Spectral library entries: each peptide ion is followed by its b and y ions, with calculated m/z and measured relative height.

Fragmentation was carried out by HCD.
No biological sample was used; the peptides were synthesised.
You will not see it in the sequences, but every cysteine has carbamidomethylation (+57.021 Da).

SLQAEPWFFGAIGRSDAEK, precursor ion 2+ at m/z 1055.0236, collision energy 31
147.113,13.3 <y1>
201.123,29.1 <b2>
276.155,7.9 <y2>
329.182,77.6 <b3>
347.193,23.9 <y3>
400.219,83.0 <b4>
462.219,4.6 <y4>
502.262,4.3 <y10 2+>
529.262,35.4 <b5>
549.251,7.7 <y5>
626.314,4.1 <b6>
649.330,5.4 <y12 2+>
705.353,4.5 <y6>
742.370,4.0 <y13 2+>
762.374,37.3 <y7>
790.896,100.0 <y14 2+>
812.394,6.1 <b7>
855.418,12.5 <y15 2+>
875.458,23.7 <y8>
890.936,10.4 <y16 2+>
954.966,12.8 <y17 2+>
959.462,7.0 <b8>
1003.517,55.9 <y10>
1106.531,2.2 <b9>
1150.585,50.4 <y11>
1234.589,10.3 <b11>
1297.654,29.7 <y12>
1483.733,8.6 <y13>
1580.786,77.1 <y14>
1709.828,5.1 <y15>
1780.865,4.2 <y16>

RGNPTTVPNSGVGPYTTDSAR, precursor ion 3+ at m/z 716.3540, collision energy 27
175.119,8.9 <y1>
246.156,6.7 <y2>
333.188,3.8 <y3>
448.215,6.4 <y4>
455.717,37.4 <y8 2+>
484.228,27.7 <y9 2+>
541.273,8.8 <b11 2+>
549.263,13.5 <y5>
627.321,18.6 <b6>
650.310,24.5 <y6>
711.336,66.2 <y14 2+>
726.389,100.0 <b7>
813.374,13.0 <y7>
910.427,49.2 <y8>
910.445,49.2 <y18 2+>
937.485,11.2 <b9>
967.448,74.5 <y9>
967.466,74.5 <y19 2+>
1066.516,8.9 <y10>
1081.538,25.0 <b11>
1123.538,10.3 <y11>
1180.607,21.9 <b12>
1210.570,6.7 <y12>
1237.628,15.3 <b13>
1421.666,8.1 <y14>

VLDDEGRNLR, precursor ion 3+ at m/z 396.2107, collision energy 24
175.119,1.3 <y1>
213.160,4.2 <b2>
288.203,0.3 <y2>
308.188,3.7 <y5 2+>
328.187,0.2 <b3>
372.709,12.1 <y6 2+>
402.246,0.4 <y3>
430.223,11.4 <y7 2+>
443.214,0.2 <b4>
487.736,100.0 <y8 2+>
544.278,79.1 <y9 2+>